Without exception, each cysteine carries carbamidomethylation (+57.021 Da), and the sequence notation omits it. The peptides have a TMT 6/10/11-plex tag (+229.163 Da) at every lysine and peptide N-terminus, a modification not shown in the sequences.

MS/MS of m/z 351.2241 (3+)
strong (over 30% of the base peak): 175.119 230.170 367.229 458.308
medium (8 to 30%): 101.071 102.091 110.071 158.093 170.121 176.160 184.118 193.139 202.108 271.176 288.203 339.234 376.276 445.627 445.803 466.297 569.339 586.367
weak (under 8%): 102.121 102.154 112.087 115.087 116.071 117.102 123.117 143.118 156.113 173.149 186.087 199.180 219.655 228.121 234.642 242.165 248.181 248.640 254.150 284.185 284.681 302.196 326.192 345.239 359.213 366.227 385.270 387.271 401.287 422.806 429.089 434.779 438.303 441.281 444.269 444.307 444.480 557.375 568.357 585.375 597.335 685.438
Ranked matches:
- HVQGILR [confident, 99%]
PTMs: only the fixed ones; Bond coverage: 6 of 6; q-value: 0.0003; Order taken from the database: none
Identified fragments: 367.229 [b1]; 230.170 [intact tag]; 458.308 [y4]; 175.119 [y1]; 339.234 [a1]; 569.339 [y5-NH3]; 184.118 [b1^2]; 586.367 [y5]; 288.203 [y2]; 110.071 [imm. H]; 271.176 [y2-NH3]; 101.071 [imm. Q]; 466.297 [b2]; 158.093 [y1-NH3]; 438.303 [a2]; 401.287 [y3]; 186.087 [internal QG]; 685.438 [y6]; 441.281 [y4-NH3]; 112.087 [imm. R-NH3]; 326.192 [b4^2]

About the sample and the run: Origin (species): Rattus norvegicus. The sample: strain: INS-1E; material: cell lysate; medium: Krebs-Ringer bicarbonate HEPES buffer; multiplexed conditions: high glucose 16.7 mM and low glucose 2.5 mM at 5, 30 and 60 min. The protease used was trypsin. Instrument used: LTQ Orbitrap Elite.